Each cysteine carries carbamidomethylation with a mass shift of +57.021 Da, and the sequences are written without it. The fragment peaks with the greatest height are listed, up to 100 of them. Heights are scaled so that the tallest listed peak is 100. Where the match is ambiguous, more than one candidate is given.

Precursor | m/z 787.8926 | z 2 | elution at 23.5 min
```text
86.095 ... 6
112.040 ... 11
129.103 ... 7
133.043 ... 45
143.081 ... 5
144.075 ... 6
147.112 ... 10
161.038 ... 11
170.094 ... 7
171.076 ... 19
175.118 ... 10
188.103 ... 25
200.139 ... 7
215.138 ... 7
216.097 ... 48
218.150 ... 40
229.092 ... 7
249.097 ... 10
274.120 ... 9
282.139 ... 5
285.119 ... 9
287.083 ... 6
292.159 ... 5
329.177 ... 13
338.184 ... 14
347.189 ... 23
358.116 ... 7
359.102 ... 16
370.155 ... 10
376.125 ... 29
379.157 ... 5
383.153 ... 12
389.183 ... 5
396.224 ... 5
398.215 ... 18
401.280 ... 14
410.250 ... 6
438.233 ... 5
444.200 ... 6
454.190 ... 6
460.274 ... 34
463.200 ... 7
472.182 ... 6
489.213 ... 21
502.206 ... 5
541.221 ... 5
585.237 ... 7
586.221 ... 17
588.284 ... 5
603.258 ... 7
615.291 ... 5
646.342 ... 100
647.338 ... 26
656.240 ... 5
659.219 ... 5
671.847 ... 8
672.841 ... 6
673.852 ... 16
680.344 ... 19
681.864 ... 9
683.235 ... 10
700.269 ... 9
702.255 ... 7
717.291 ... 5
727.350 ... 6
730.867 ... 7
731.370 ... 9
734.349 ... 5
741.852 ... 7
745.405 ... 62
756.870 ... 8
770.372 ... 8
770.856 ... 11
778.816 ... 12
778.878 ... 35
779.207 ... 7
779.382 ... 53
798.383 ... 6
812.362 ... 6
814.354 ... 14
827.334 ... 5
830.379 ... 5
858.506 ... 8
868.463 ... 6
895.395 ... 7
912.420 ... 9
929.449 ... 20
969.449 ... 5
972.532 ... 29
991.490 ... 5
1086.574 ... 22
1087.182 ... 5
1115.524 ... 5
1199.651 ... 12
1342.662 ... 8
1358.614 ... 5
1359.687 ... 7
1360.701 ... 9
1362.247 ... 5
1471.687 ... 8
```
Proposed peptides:
1. NTCLNNLVGELEAK (prob. 0.99)
Modifications: only the fixed ones
Molecular formula: C65H111N19O24S
Cleavages seen: 12 of 13
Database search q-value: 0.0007
Order not shown by the fragments: G9-E10
Explained peaks: 147.112 y(1), 218.150 y(2), 347.189 y(3), 460.274 y(4), 646.342 y(6), 745.405 y(7), 858.506 y(8), 972.532 y(9), 1086.574 y(10), 1199.651 y(11), 1359.687 y(12), 680.344 y(12)(2+), 730.867 y(13)(2+), 216.097 b(2), 376.125 b(3), 489.213 b(4), 603.258 b(5), 717.291 b(6), 830.379 b(7), 929.449 b(8), 1115.524 b(10), 129.103 y(1)-18, 200.139 y(2)-18, 329.177 y(3)-18, 1342.662 y(12)-17, 671.847 y(12)-17(2+), 358.116 b(3)-18, 359.102 b(3)-17, 472.182 b(4)-17, 585.237 b(5)-18, 586.221 b(5)-17, 700.269 b(6)-17, 812.362 b(7)-18, 912.420 b(8)-17, 969.449 b(9)-17, 188.103 a(2), 778.878 precursor-18(2+), 779.382 precursor-17(2+), 229.092 internal NN, 274.120 internal CL, 502.206 internal CLNN, 86.095 imm L/I, 133.043 imm C(cam), 731.370 y(13)(2+)+i, 1360.701 y(12)+i

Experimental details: Proteins were proteolysed with trypsin. Fragmentation type: CID.